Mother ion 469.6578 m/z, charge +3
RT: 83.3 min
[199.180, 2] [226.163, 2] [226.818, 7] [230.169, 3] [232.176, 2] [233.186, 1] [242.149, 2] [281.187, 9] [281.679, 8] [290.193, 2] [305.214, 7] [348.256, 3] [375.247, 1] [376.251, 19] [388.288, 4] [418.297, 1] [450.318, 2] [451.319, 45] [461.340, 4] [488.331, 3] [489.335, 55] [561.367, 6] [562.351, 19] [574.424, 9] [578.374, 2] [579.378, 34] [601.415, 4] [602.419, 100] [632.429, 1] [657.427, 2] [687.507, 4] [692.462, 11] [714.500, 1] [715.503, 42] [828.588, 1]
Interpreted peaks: 602.419 b3, 489.335 b2, 451.319 y1, 715.503 b4, 579.378 y2, 376.251 b1, 562.351 y2-17, 692.462 y3, 574.424 a3, 281.679 y2-17^2, 305.214 whole tag, 561.367 y2-18, 687.507 a4, 461.340 a2, 348.256 a1, 242.149 int. LQ, 290.193 y2^2, 226.163 y1^2, 828.588 b5
Suggested sequence: [+304.2071]-ALLLLQK[+304.2071]
ID confidence: firm, 98%
Modifications: a TMTpro tag on the N-terminus and a TMTpro tag on K7 | Mass error: -0.1 ppm | Explained intensity: 89% | Backbone bonds with an ion: 6 of 6 | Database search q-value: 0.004 | Measured neutral mass: 1405.952 Da | Order not shown by the fragments: none

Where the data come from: The digest was prepared with trypsin. The instrument was Orbitrap Fusion Lumos.